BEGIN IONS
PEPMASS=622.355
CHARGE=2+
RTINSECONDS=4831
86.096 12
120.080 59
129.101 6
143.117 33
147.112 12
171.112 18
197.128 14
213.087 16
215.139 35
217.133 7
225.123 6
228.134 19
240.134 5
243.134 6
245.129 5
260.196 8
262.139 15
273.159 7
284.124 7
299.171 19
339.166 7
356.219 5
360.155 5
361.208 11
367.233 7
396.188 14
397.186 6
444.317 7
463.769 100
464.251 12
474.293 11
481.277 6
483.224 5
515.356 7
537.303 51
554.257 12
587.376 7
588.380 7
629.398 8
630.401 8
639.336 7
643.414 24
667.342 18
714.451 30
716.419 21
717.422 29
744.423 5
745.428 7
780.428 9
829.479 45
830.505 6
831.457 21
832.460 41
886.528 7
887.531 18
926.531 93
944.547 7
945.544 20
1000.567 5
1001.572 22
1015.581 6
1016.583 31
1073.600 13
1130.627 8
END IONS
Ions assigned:
147.112  y1
260.196  y2
444.317  y4
515.356  y5
643.414  y7
714.451  y8
829.479  y9
926.531  y10
463.769  y10++
1073.600  y11
537.303  y11++
171.112  b2
129.101  y1-H2O
143.117  a2
213.087  internal PD
217.133  internal FP-CO
245.129  internal FP
284.124  internal PDA
360.155  internal FPD
86.096  Imm-L/I
120.080  Imm-F
Peptide: AVFPDAGAAALLK
Posterior probability: 0.99
Also possible: none
Modifications: none; Chemical formula: C58H94N14O16; Monoisotopic mass: 1242.6972 Da; Backbone bonds with an ion: 9 of 12; From protein: DUF1995 domain-containing protein (KIW84_064050, A0A9D5A7L0); Protein positions: 165-177; Protein's organism: Pisum sativum; Residues whose order the peaks leave open: A1-V2, G7-A8, A10-L11
Another precursor seems to contribute: ELNGIEILVDK, charge 2, m/z 621.85; its peaks: b2 243.134, y2 262.139, y3 361.208, y4 474.293, y5 587.376, y6 716.419, y8 886.528, y9 1000.567

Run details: The sample was taken from Lathyrus oleraceus. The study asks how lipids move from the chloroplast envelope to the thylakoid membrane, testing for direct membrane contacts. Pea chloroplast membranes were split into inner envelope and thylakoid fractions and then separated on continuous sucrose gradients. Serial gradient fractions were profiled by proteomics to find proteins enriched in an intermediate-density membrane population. Experimental condition: material: chloroplast membrane fraction; extract: sucrose gradient membrane fraction, in-gel tryptic digest. The digesting enzyme was trypsin. Measured on Orbitrap Eclipse.